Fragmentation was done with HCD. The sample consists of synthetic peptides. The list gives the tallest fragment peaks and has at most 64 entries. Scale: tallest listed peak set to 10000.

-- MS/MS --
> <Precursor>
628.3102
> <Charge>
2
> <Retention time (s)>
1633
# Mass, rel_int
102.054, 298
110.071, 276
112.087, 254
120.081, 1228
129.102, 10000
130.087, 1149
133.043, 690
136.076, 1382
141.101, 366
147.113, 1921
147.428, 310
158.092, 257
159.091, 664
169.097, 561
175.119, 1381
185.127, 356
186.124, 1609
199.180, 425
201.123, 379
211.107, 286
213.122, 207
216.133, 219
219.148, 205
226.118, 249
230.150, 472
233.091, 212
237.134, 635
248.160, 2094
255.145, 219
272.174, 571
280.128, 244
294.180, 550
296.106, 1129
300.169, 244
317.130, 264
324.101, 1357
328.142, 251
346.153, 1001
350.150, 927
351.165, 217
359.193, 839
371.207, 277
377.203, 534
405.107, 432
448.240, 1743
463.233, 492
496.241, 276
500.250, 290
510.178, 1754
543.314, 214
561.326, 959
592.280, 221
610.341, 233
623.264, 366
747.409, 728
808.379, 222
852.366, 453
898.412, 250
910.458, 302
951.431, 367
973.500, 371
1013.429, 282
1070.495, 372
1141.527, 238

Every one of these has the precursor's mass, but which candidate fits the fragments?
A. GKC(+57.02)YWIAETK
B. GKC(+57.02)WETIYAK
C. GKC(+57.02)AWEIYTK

A, peptide GKC(+57.02)YWIAETK. Totals of matched b and y ions: 11 for A, 5 for B and 6 for C.

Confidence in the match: high
Interpreted peaks: 102.054 imm E, 129.102 y1-H2O, 130.087 y1-NH3, 133.043 imm C(cam), 136.076 imm Y, 147.113 y1, 159.091 imm W, 169.097 b2-NH3, 186.124 b2, 230.150 y2-H2O, 248.160 y2, 328.142 b3-H2O, 346.153 b3, 359.193 y3-H2O, 371.207 int. WIA, 377.203 y3, 448.240 y4, 463.233 int. YWI, 500.250 int. WIAE, 510.178 int. C(+57.02)YW, 543.314 y5-H2O, 561.326 y5, 623.264 int. C(+57.02)YWI, 747.409 y6, 808.379 b6, 910.458 y7, 1070.495 y8